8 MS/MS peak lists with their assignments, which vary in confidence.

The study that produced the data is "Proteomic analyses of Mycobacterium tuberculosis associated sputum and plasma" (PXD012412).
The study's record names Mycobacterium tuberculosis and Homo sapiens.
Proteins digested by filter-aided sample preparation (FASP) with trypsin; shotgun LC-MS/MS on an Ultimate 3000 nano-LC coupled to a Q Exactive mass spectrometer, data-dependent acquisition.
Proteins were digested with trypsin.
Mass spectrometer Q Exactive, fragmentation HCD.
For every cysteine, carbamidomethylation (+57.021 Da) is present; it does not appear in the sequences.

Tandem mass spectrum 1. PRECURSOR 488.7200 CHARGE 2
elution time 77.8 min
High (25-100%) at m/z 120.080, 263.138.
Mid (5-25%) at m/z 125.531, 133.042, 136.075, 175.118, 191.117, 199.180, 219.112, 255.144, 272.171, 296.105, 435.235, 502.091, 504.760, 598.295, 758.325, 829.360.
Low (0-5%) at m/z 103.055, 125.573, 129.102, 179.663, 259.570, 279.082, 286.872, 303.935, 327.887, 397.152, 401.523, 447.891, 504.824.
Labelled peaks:
* 120.080 = immonium F
* 133.042 = immonium C(cam)
* 136.075 = immonium Y
* 175.118 = y1+
* 191.117 = a2+
* 219.112 = b2+
* 255.144 = y2-NH3+
* 272.171 = y2+
* 435.235 = y3+
* 598.295 = y4+
* 758.325 = y5+
* 829.360 = y6+
Best hit: FACYYPR, 99%
Elemental formula: C46H61N11O11S
Calculated monoisotopic mass: 975.4273 Da
Precursor error: -1.9 ppm
Cleavages seen: 6 of 6

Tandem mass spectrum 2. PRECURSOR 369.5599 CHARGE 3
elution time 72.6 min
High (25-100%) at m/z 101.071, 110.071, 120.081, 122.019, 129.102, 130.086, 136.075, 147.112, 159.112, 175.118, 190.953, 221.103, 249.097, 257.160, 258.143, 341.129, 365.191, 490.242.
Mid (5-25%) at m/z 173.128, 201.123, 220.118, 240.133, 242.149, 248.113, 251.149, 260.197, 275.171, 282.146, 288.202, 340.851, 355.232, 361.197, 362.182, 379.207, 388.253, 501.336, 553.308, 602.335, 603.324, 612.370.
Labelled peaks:
* 101.071 = immonium Q
* 110.071 = immonium H
* 129.102 = y1-H2O+
* 130.086 = y1-NH3+
* 147.112 = y1+
* 257.160 = y2-H2O+
* 258.143 = y2-NH3+
* 275.171 = y2+
* 355.232 = internal-IQL
* 365.191 = b3+
* 379.207 = internal-QHI
* 388.253 = y3+
* 501.336 = y4+
* 612.370 = y5-NH3+
Best hit: VQHIQLLQK, 99%
Elemental formula: C50H87N15O13
Calculated monoisotopic mass: 1105.6608 Da
Precursor error: -2.6 ppm
Cleavages seen: 5 of 8
Protein: Fibrinogen alpha chain (FGA, P02671)
Protein's organism: Homo sapiens

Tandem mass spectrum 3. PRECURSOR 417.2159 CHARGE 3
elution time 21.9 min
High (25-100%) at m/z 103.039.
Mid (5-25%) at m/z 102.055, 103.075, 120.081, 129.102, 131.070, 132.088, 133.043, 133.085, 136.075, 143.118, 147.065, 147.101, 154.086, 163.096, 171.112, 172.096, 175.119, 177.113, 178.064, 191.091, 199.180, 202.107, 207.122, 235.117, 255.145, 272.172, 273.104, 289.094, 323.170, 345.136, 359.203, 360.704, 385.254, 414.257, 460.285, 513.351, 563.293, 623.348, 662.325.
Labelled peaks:
* 120.081 = immonium F
* 133.043 = immonium C(cam)
* 175.119 = y1+
* 199.180 = a2+
* 255.145 = y2-NH3+
* 272.172 = y2+
* 359.203 = y3+
* 563.293 = y5+
Best hit: LICQATGFSPR, 90%
Elemental formula: C54H88N16O16S
Calculated monoisotopic mass: 1248.6285 Da
Precursor error: -2.1 ppm
Cleavages seen: 4 of 10

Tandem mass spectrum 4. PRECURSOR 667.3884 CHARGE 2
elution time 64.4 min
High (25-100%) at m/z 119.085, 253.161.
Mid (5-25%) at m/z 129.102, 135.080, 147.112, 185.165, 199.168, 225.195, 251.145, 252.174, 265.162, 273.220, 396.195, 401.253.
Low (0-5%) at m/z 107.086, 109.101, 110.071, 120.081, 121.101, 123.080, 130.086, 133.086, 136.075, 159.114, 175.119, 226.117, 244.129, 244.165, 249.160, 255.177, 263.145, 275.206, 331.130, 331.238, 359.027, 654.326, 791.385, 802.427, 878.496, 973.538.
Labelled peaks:
* 120.081 = immonium F
* 129.102 = y1-H2O+
* 130.086 = y1-NH3+
* 147.112 = y1+
* 185.165 = a2+
* 275.206 = y2+
* 878.496 = y7+
Best hit: LVDKFLEDVKK, 90%
Elemental formula: C62H104N14O18
Calculated monoisotopic mass: 1332.7653 Da
Precursor error: -2.3 ppm
Cleavages seen: 3 of 10
Protein: Alpha-1-antitrypsin (SERPINA1, P01009)
Protein's organism: Homo sapiens

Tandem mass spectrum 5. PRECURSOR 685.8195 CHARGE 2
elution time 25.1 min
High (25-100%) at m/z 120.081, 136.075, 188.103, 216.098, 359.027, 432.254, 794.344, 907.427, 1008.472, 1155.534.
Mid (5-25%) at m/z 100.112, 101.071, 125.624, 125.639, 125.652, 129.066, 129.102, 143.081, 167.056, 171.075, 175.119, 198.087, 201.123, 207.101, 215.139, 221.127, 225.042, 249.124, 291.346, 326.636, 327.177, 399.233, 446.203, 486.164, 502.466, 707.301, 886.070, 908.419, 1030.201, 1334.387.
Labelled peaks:
* 120.081 = immonium F
* 175.119 = y1+
* 188.103 = a2+
* 198.087 = b2-H2O+
* 201.123 = internal-LS
* 215.139 = internal-TL
* 216.098 = b2+
* 221.127 = internal-TF-CO
* 249.124 = internal-TF
* 432.254 = y4+
* 446.203 = b4-H2O+
* 707.301 = y6+
* 794.344 = y7+
* 907.427 = y8+
* 1008.472 = y9+
* 1155.534 = y10+
Best hit: NTFTLSCDGSLR, 99%
Elemental formula: C56H91N17O21S
Calculated monoisotopic mass: 1369.6296 Da
Precursor error: -3.8 ppm
Cleavages seen: 7 of 11
Protein: Apolipoprotein B-100 (APOB, P04114)
Protein's organism: Homo sapiens

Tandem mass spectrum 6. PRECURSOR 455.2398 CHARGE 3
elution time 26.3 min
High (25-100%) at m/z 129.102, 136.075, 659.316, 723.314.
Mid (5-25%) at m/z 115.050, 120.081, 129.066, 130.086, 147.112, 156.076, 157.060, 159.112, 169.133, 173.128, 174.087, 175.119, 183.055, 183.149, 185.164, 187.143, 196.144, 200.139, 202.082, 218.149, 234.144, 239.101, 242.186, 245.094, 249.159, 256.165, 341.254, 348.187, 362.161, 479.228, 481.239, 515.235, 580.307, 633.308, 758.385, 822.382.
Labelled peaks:
* 129.102 = y1-H2O+
* 130.086 = y1-NH3+
* 147.112 = y1+
* 174.087 = a2+
* 202.082 = b2+
* 234.144 = y2+
* 341.254 = internal-VIK
* 348.187 = y3+
* 362.161 = y6++
* 479.228 = y4+
* 659.316 = y6-CH4SO+
* 723.314 = y6+
* 758.385 = y7-CH4SO+
* 822.382 = y7+
Best hit: NSVIKVPM(+15.99)MNSK, 90%; NSVIKVPMM(+15.99)NSK, 5%
The doubt is over which residue is modified.
Elemental formula: C57H102N16O18S2
Calculated monoisotopic mass: 1362.6999 Da
Precursor error: -1.7 ppm
Cleavages seen: 7 of 11
Protein: Plasma protease C1 inhibitor (SERPING1, P05155)
Protein's organism: Homo sapiens

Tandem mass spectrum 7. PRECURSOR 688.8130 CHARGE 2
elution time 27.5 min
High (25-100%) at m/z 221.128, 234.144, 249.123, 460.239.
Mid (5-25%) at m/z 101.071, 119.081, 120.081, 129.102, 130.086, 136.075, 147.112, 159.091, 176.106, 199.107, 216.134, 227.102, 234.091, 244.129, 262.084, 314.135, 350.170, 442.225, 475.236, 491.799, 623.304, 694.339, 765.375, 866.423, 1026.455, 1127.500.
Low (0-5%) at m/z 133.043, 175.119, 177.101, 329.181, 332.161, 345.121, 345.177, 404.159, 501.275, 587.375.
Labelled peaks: none made
Best hit: no peptide assigned
A peptide near this m/z would explain some peaks: TFTCTAAYPESK/2 at m/z 688.31, with y1+ 147.112, y2+ 234.144, b2+ 249.123, b3+ 350.170, y4+ 460.239, y5+ 623.304, y6+ 694.339, y7+ 765.375, y8+ 866.423, y9+ 1026.455, y10+ 1127.500

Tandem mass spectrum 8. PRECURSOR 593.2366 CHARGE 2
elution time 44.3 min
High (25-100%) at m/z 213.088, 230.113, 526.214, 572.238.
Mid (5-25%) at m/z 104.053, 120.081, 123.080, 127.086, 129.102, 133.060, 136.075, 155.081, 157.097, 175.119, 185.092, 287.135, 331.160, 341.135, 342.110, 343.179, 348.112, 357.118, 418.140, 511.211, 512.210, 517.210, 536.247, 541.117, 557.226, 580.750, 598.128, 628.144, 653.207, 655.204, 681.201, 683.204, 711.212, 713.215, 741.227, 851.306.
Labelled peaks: none made
Best hit: not identified